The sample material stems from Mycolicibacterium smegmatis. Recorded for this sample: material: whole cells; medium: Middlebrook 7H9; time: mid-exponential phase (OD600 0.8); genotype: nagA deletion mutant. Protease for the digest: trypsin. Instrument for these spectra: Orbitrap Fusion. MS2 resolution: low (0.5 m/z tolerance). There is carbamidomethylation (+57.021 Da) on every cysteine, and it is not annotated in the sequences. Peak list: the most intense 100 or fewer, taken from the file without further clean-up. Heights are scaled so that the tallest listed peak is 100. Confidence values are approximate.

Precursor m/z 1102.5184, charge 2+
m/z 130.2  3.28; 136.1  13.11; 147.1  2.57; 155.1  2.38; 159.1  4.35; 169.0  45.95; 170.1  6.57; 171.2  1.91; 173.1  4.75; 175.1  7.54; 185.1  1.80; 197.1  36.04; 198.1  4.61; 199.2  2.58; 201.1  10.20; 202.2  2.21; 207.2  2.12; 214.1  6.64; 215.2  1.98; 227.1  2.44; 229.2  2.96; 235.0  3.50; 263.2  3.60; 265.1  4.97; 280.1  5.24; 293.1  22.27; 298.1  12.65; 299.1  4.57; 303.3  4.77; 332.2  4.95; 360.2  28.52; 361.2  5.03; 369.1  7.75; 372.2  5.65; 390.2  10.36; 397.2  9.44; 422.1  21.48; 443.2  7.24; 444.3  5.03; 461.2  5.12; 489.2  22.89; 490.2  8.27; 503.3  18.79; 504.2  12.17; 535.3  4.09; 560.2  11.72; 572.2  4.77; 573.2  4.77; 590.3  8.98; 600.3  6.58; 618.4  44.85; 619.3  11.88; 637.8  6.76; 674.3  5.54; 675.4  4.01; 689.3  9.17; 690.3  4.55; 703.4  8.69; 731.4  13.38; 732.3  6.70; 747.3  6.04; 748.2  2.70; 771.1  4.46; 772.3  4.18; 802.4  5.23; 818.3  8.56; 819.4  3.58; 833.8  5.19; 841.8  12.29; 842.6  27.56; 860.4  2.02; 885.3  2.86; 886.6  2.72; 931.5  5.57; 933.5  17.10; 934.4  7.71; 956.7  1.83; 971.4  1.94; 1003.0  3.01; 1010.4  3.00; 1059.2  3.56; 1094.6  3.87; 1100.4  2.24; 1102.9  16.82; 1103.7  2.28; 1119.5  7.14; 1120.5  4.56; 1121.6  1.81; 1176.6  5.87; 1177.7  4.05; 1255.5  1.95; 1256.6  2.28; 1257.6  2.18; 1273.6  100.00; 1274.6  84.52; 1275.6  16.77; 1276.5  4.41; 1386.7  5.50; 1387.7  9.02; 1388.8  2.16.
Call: AEPVYEELPGWWEDISGAR, probability 99%
Mods: none; Chemical formula: C101H142N24O32; Calculated monoisotopic mass: 2203.0222 Da; Share of listed intensity explained: 50%; Bond coverage: 16 of 18; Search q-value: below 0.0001; Measured neutral mass: 2203.022 Da; Order not shown by the fragments: A1-E2, G17-A18
Identified fragments:
| m/z | ion |
|---|---|
| 136.1 | imm. Y |
| 159.1 | imm. W |
| 173.1 | a2 |
| 175.1 | y1 |
| 201.1 | b2 |
| 229.2 | y2-NH3 |
| 280.1 | b3-H2O |
| 298.1 | b3 |
| 303.3 | y3 |
| 369.1 | a4 |
| 372.2 | y4-H2O |
| 390.2 | y4 |
| 397.2 | b4 |
| 503.3 | y5 |
| 560.2 | b5 |
| 600.3 | y6-H2O |
| 618.4 | y6 |
| 619.3 | y6 iso1 |
| 689.3 | b6 |
| 690.3 | b6 iso1 |
| 747.3 | y7 |
| 748.2 | y7 iso1 |
| 818.3 | b7 |
| 819.4 | b7 iso1 |
| 931.5 | b8 |
| 933.5 | y8 |
| 934.4 | y8 iso1 |
| 1010.4 | b9-H2O |
| 1119.5 | y9 |
| 1120.5 | y9 iso1 |
| 1176.6 | y10 |
| 1177.7 | y10 iso1 |
| 1255.5 | y11-H2O |
| 1256.6 | y11-NH3 |
| 1257.6 | y11-NH3 iso1 |
| 1273.6 | y11 |
| 1274.6 | y11 iso1 |
| 1386.7 | y12 |